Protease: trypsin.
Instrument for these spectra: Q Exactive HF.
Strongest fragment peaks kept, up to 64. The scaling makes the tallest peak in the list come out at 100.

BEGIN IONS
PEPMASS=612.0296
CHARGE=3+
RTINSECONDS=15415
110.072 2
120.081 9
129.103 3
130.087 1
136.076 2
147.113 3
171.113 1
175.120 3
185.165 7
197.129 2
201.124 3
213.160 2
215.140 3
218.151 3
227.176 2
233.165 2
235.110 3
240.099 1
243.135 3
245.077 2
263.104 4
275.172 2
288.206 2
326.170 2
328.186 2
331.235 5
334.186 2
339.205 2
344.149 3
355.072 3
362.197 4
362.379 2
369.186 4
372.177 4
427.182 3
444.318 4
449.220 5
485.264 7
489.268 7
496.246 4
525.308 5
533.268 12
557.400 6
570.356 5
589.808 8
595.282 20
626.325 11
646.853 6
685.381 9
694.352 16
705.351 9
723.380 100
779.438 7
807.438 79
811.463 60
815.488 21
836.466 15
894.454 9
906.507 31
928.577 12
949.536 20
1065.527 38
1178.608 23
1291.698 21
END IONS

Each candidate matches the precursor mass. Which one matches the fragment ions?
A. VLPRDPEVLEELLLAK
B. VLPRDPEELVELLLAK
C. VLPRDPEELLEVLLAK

Answer: A

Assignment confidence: secure
Fragment assignments: y_1-H2O = 129.103, y_1-NH3 = 130.087, y_1 = 147.113, a_2 = 185.165, y_2-NH3 = 201.124, b_2 = 213.160, y_2 = 218.151, int PEV = 326.170, y_3 = 331.235, int PRD = 369.186, int LEE = 372.177, y_4 = 444.318, int LEEL = 485.264, y_5 = 557.400, int PRDPE = 595.282, int PRDPEV = 694.352, a_7 = 779.438, b_7 = 807.438, y_14++ = 811.463, y_7 = 815.488, b_8 = 906.507, y_8 = 928.577